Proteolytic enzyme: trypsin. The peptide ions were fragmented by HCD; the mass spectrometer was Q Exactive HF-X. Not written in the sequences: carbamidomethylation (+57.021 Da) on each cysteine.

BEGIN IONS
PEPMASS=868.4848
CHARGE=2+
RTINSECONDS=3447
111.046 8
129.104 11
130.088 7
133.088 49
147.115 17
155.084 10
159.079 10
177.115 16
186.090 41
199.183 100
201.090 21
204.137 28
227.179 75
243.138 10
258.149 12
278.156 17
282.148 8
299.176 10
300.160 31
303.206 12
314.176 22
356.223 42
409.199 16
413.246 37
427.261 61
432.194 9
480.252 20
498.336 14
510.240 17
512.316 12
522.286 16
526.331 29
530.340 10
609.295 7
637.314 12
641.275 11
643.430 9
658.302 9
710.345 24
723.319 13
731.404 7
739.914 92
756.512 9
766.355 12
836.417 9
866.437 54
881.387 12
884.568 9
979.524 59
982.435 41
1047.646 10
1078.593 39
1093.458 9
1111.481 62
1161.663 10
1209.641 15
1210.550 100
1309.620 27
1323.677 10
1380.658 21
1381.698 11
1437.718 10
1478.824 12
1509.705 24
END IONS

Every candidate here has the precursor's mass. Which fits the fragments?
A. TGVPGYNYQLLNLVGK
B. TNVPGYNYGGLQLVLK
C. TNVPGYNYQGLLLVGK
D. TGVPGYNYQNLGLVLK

TGVPGYNYQLLNLVGK, choice A. Totals of matched b and y ions: 10 for A, 1 for B, 3 for C and 8 for D.

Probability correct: 99%
Peak labels: 129.10 [y1-H2O], 130.09 [y1-NH3], 147.12 [y1], 159.08 [b2], 204.14 [y2], 258.15 [b3], 303.21 [y3], 530.34 [y5], 731.40 [y13-NH3++], 739.91 [y13++], 756.51 [y7], 884.57 [y8], 1478.82 [y13]
Another precursor seems to contribute: LIEAVVETDEDLMMK, 2+, precursor 868.44. Ions: 227.18 [b2], 278.16 [y2], 356.22 [b3], 409.20 [y3], 427.26 [b4], 522.29 [y4], 526.33 [b5], 637.31 [y5], 766.36 [y6], 881.39 [y7], 982.44 [y8], 1111.48 [y9], 1210.55 [y10], 1309.62 [y11], 1380.66 [y12], 1509.71 [y13]